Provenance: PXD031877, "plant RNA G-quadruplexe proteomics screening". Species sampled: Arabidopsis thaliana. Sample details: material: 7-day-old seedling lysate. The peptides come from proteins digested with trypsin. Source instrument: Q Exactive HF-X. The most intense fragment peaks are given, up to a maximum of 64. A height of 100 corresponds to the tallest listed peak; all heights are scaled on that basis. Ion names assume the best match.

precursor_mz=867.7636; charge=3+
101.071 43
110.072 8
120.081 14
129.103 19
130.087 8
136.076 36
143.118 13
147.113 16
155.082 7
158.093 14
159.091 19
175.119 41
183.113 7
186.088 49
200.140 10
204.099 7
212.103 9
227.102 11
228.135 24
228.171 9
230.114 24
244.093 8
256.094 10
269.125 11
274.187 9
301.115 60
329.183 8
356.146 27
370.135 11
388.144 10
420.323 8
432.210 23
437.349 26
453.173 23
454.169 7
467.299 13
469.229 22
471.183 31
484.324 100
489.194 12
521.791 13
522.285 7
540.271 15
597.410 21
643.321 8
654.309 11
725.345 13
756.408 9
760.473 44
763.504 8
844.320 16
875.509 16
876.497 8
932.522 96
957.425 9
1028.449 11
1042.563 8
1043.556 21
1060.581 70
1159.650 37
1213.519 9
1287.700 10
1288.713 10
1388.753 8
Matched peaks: 175.119 = y1 +R | 274.187 = y2 +V | 484.324 = y4 +PI | 597.410 = y5 +L | 760.473 = y6 +Y | 875.509 = y7 +D | 932.522 = y8 +G | 1060.581 = y9 +Q | 1159.650 = y10 +V | 1287.700 = y11 +Q | 1388.753 = y12 +T | 186.088 = b2 +[+57.0215]-AG | 301.115 = b3 +D | 388.144 = b4 +S | 489.194 = b5 +T | 957.425 = b9 | 1028.449 = b10 +A | 467.299 = y4-NH3 | 1042.563 = y9-H2O | 1043.556 = y9-NH3 | 521.791 = y9-H2O++ | 522.285 = y9-NH3++ | 370.135 = b4-H2O | 471.183 = b5-H2O | 101.071 = a1 | 158.093 = a2 | 200.140 = internal-QV-CO | 212.103 = internal-TQ-H2O | 227.102 = internal-PE | 228.135 = internal-QV | 230.114 = internal-TQ | 329.183 = internal-TQV | 356.146 = internal-PEE | 469.229 = internal-PEEL | 540.271 = internal-PEELA | 654.309 = internal-PEELAN | 136.076 = immonium Y | 1288.713 = y11 isotope
Matches:
  [+57.0215]-AGDSTPEELANATQVQGDYLPIVR | more likely than not
Precursor neutral mass: 2600.269 Da